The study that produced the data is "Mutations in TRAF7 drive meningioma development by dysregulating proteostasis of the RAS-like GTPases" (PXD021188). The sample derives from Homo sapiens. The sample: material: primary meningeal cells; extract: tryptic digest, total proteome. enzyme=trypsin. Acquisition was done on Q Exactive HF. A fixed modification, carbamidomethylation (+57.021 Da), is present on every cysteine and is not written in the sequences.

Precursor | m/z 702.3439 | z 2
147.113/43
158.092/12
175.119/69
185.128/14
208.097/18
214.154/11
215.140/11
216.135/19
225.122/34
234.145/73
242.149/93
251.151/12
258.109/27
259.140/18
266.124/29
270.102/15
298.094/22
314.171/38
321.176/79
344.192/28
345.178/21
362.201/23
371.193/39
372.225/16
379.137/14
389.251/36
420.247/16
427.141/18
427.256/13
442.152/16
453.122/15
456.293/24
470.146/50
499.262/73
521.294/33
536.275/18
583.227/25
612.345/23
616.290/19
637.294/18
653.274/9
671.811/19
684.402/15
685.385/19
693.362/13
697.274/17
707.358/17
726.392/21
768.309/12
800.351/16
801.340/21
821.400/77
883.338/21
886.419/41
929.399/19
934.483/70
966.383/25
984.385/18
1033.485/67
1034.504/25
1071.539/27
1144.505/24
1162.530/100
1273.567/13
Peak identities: 147.113 y1; 234.145 y2; 362.201 y3; 499.262 y4; 612.345 y5; 726.392 y6; 886.419 y7; 1033.485 y8; 1162.530 y9; 242.149 b2; 371.193 b3; 216.135 y2-H2O; 344.192 y3-H2O; 345.178 y3-NH3; 1273.567 y10-NH3; 225.122 b2-NH3; 214.154 a2; 251.151 int LH; 258.109 int QE; 266.124 int HQ
Call: IQEFCNLHQSK, probability 99%
Chemical formula: C60H94N18O19S
Calculated mass: 1402.6663 Da
Precursor error: +4.9 ppm
Share of listed intensity explained: 42%
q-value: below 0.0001
Protein: Cytosolic Fe-S cluster assembly factor NUBP1 (NUBP1, P53384)
Species: Homo sapiens